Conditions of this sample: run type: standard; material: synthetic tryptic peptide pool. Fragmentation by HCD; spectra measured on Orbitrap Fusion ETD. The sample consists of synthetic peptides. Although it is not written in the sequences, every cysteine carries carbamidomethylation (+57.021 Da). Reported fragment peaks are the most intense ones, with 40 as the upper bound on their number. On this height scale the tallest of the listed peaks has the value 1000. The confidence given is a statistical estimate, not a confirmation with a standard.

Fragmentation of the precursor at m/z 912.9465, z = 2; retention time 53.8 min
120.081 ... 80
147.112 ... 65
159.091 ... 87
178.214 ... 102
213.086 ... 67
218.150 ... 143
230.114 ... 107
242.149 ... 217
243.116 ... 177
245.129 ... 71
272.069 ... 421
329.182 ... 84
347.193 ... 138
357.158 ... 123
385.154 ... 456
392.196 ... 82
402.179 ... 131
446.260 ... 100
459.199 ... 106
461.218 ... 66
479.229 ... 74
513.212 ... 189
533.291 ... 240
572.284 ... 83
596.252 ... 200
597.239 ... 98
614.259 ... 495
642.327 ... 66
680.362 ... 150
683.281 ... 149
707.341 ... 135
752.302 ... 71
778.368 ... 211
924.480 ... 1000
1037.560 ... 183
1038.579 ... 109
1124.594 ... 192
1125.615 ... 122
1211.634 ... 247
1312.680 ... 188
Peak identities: 147.112 [y1], 218.150 [y2], 347.193 [y3], 446.260 [y4], 533.291 [y5], 680.362 [y6], 924.480 [y8], 1037.560 [y9], 1124.594 [y10], 1211.634 [y11], 1312.680 [y12], 272.069 [b2], 385.154 [b3], 513.212 [b4], 614.259 [b5], 329.182 [y3-H2O], 596.252 [b5-H2O], 597.239 [b5-NH3], 683.281 [b6-H2O], 357.158 [a3], 230.114 [int QT], 242.149 [int LQ], 245.129 [int PF], 392.196 [int PFF], 402.179 [int CLQ], 479.229 [int PFFS], 707.341 [int PFFSVE], 120.081 [immonium F], 1038.579 [y9 M+1], 1125.615 [y10 M+1]
Sequence: (-17.03)-QCLQTSSLPFFSVEAK
Conf.: 0.99
Lower-ranked matches: none
Modified residues: cyclisation to pyroglutamate on the N-terminus | Molecular formula: C82H125N19O26S | Explained intensity: 85% | Bonds covered: 13 of 15 | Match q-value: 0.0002 | Observed mass: 1823.878 Da | Residues the ladder does not order: Q1-C2, P9-F10